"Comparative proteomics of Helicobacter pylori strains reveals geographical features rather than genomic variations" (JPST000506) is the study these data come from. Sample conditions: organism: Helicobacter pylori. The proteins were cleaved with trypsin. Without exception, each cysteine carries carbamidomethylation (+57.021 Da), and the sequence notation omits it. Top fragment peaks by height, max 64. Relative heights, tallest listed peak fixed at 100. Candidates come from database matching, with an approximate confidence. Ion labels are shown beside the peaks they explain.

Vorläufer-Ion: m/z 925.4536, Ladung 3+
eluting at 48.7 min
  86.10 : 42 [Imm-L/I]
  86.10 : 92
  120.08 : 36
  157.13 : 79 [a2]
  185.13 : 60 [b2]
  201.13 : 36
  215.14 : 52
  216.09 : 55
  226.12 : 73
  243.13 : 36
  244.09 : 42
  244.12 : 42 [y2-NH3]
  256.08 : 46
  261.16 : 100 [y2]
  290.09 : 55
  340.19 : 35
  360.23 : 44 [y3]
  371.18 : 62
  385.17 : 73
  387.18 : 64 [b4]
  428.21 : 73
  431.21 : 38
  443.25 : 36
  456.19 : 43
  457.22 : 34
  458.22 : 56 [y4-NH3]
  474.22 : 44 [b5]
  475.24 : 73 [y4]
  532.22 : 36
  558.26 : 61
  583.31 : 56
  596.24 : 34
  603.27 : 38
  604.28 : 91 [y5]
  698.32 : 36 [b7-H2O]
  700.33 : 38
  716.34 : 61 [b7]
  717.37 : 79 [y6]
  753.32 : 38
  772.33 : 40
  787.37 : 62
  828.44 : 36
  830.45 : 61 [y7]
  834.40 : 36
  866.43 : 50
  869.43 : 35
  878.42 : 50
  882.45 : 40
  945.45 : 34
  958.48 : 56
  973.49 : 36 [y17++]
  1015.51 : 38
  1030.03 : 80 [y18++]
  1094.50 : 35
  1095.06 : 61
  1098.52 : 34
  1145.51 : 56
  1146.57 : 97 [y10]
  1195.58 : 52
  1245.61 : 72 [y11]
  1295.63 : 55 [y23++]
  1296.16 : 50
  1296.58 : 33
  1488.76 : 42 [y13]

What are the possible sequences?
IASDSLEISQEIDKVSNDILEDVNK
Certainty: 0.90